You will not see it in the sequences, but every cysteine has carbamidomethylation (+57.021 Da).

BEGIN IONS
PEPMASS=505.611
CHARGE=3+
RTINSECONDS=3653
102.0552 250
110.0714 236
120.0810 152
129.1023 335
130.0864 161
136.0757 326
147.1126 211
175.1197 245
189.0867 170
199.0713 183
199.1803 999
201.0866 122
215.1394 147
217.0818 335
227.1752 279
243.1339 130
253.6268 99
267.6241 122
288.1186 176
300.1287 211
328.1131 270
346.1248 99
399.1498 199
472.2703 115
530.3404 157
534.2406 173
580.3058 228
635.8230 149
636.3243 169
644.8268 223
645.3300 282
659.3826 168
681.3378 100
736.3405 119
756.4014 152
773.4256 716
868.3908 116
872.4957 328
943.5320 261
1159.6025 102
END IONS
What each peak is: 147.1126 -> y1 +K; 530.3404 -> y4 +NLR; 659.3826 -> y5 +E; 773.4256 -> y6 +N; 872.4957 -> y7 +V; 943.5320 -> y8 +A; 472.2703 -> y8++; 1159.6025 -> y10 +SE; 580.3058 -> y10++; 644.8268 -> y11++ +E; 227.1752 -> b2 +LL; 129.1023 -> y1-H2O; 130.0864 -> y1-NH3; 756.4014 -> y6-NH3; 635.8230 -> y11-H2O++; 199.1803 -> a2; 189.0867 -> int. ES-CO; 199.0713 -> int. ES-H2O; 201.0866 -> int. EA; 215.1394 -> int. LE-CO; 217.0818 -> int. ES; 243.1339 -> int. LE; 288.1186 -> int. SEA; 328.1131 -> int. ESE-H2O; 346.1248 -> int. ESE; 102.0552 -> imm E; 636.3243 -> y11-H2O++ M+1; 645.3300 -> y11++ M+1
Top hit: LLESEAVNENLRK (prob. 99%)
Modifications: none
Molecular formula: C64H111N19O23
Share of listed intensity explained: 77%
From protein: Kinesin-like protein KIF21A (Kif21a, Q9QXL2)
Organism: Mus musculus
Precursor neutral mass: 1513.811 Da

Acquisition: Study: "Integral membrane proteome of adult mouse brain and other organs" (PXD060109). Derived from Mus musculus. Conditions of this sample: genotype: wild type; material: forebrain; extract: integral membrane fraction (carbonate-extracted); time: adult. The proteins were cleaved with trypsin.